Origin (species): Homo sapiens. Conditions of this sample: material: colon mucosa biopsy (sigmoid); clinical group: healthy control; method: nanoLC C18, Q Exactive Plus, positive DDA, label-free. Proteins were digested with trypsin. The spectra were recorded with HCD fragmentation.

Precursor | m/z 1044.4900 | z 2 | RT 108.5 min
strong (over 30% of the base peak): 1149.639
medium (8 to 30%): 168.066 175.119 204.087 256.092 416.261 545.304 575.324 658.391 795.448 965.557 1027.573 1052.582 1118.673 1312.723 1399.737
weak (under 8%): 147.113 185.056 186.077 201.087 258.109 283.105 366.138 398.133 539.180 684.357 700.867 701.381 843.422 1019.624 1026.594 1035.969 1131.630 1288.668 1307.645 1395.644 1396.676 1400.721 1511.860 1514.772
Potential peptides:
#1 DSAEGNDSYPSGIHLELQR 0.99
Precursor mass error: +4.7 ppm
Intensity explained: 66%
Bond coverage: 11 of 18
Protein's organism: Homo sapiens
Order not fixed by the main ion series: D1-E4, G5-N6, S8-Y9, G12-I13, L17-Q18
Ion assignments: y10 (1149.639) | y6 (795.448) | y12 (1399.737) | y5 (658.391) | y1 (175.119) | y3 (416.261) | y4 (545.304) | b3-H2O (256.092) | y10++ (575.324) | y9 (1052.582) | y8 (965.557) | y13 (1514.772) | y10-H2O (1131.630) | b2-H2O (185.056) | y15++ (843.422) | internal AE (201.087) | precursor-NH3++ (1035.969) | internal AEG (258.109)